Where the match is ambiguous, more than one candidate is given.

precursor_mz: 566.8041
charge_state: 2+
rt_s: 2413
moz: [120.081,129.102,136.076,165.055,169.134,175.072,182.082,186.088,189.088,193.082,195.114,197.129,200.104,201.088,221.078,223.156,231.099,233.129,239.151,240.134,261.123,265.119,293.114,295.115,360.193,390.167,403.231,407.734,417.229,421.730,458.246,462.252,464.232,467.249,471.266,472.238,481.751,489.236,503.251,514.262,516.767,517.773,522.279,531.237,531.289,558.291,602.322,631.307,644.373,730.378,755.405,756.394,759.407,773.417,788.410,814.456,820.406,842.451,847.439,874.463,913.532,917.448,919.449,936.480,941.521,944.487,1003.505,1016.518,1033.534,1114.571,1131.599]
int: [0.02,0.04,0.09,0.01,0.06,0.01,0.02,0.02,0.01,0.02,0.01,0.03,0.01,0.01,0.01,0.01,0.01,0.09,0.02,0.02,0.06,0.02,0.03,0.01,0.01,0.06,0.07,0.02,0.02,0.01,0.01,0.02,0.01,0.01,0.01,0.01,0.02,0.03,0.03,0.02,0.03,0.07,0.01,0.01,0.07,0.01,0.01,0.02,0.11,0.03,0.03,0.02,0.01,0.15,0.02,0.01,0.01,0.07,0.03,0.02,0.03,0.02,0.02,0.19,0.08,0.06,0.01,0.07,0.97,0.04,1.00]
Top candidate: VPYEIQKGQA
Reliability: confident
Mods: none
Precursor error: +1.1 ppm
Explained intensity: 54%
Protein: N-myc-interactor (NMI, Q13287)
Position in protein: 96-105
Observed mass: 1131.594 Da
Residues whose order the peaks leave open: K7-G8
Peak identities: 136.076 is imm(Y) | 169.134 is a2 | 186.088 is internal GQ | 197.129 is b2 | 200.104 is y2-18 | 201.088 is y2-17 | 233.129 is internal PY-28 | 261.123 is internal PY | 265.119 is internal YE-28 | 293.114 is internal YE | 360.193 is b3 | 390.167 is internal PYE | 403.231 is y4 | 458.246 is b8^2+ | 489.236 is b4 | 503.251 is internal PYEI | 514.262 is y5-17 | 522.279 is b9^2+ | 531.289 is y5 | 558.291 is precursor-17^2+ | 602.322 is b5 | 631.307 is internal PYEIQ | 644.373 is y6 | 730.378 is b6 | 755.405 is y7-18 | 756.394 is y7-17 | 759.407 is internal PYEIQK | 773.417 is y7 | 919.449 is y8-17 | 936.480 is y8 | 1033.534 is y9

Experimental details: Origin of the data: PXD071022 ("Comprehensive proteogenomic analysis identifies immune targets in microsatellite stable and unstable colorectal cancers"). Species of origin: Homo sapiens. Sample details: material: primary tumor tissue (large intestine); clinical group: mucinous adenocarcinoma; extract: HLA class I peptides (W6/32 immunoprecipitation). The experiment did not involve protease digestion of the sample. The spectra were recorded on Orbitrap Ascend.